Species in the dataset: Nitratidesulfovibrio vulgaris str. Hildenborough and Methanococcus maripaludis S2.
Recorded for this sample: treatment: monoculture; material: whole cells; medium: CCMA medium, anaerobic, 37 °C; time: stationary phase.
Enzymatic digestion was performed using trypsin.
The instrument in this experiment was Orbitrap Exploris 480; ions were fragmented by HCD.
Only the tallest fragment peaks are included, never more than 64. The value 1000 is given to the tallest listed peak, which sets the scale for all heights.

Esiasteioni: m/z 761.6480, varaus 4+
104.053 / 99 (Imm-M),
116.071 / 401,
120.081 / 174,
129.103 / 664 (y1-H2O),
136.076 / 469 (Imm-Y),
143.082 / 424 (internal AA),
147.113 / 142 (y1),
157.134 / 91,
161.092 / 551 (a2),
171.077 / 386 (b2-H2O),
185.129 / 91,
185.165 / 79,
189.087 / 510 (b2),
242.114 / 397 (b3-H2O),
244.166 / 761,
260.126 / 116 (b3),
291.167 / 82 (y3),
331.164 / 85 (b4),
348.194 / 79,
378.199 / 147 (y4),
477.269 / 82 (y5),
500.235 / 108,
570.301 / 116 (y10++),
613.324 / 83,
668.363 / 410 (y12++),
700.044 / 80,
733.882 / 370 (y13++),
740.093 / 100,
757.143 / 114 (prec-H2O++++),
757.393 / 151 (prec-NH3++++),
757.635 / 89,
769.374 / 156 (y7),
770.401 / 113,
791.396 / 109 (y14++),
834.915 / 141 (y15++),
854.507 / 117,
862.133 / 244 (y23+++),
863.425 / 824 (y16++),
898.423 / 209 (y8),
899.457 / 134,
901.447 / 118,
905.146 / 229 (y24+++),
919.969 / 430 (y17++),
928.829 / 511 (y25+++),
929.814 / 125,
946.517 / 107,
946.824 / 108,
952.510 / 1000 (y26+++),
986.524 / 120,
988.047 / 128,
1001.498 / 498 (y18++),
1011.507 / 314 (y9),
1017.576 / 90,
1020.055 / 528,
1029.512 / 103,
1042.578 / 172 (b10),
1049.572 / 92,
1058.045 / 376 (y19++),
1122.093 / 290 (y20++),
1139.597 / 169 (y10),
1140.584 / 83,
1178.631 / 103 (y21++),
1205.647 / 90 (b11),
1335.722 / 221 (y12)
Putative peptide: STAAEDLLKIYLGSDMPVKIEYEVSGSK
Match probability: 99%
PTMs: none
Chemical formula: C135H219N31O46S
Mass error: +5.2 ppm
Backbone bonds with an ion: 22 of 27
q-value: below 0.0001
Stretches of unproven order: S1-T2, D6-L7, P17-V18, Y22-E23, G26-S27